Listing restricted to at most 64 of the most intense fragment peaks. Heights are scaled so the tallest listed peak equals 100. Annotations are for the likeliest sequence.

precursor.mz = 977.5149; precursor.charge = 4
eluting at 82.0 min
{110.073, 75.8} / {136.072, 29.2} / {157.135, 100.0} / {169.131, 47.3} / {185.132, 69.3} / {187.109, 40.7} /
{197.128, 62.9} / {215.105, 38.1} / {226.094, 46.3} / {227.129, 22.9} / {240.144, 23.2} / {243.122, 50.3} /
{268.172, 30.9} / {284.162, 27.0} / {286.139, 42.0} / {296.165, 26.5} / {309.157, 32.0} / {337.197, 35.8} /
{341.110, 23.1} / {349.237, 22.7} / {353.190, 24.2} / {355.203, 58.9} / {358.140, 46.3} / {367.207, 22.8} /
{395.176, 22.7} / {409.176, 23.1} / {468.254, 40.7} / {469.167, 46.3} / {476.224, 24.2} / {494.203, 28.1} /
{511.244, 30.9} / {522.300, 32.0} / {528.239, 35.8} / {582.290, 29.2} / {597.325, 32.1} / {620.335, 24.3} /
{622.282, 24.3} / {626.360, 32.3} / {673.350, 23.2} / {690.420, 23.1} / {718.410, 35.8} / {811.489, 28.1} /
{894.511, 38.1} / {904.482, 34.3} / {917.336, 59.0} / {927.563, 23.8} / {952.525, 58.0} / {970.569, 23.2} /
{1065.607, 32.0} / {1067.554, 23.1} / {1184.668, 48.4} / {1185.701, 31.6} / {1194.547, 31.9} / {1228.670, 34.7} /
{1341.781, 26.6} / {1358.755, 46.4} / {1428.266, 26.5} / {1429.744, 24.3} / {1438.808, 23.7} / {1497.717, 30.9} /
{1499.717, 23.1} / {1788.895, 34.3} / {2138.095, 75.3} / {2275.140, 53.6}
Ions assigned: 811.489 = y7, 1788.895 = y16, 2138.095 = y19 +GEY, 2275.140 = y20 +H, 1428.266 = y26 2+, 185.132 = b2 +AI, 894.511 = y8-H2O, 952.525 = y9-NH3, 1065.607 = y10-NH3, 1228.670 = y11-NH3, 1341.781 = y12-NH3, 522.300 = b5-H2O, 157.135 = a2, 284.162 = internal PVS, 355.203 = internal PVSA, 358.140 = internal NQD, 110.073 = imm(H)
Possible identities:
1. AILQNQDVAVPVSALLHGEYGEEDIYIGTPAVVNRR - about even

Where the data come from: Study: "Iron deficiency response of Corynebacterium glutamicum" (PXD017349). This one is from Corynebacterium glutamicum ATCC 13032. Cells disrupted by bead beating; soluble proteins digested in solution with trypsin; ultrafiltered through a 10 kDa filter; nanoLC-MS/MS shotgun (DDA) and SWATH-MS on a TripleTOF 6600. Sample conditions: strain: ATCC 13032; genotype: wild type; material: cells; medium: glucose minimal medium; time: late exponential phase; treatment: regular iron; dose: 36 µM iron. The digest was prepared with trypsin. What were the spectra measured on? TripleTOF 6600.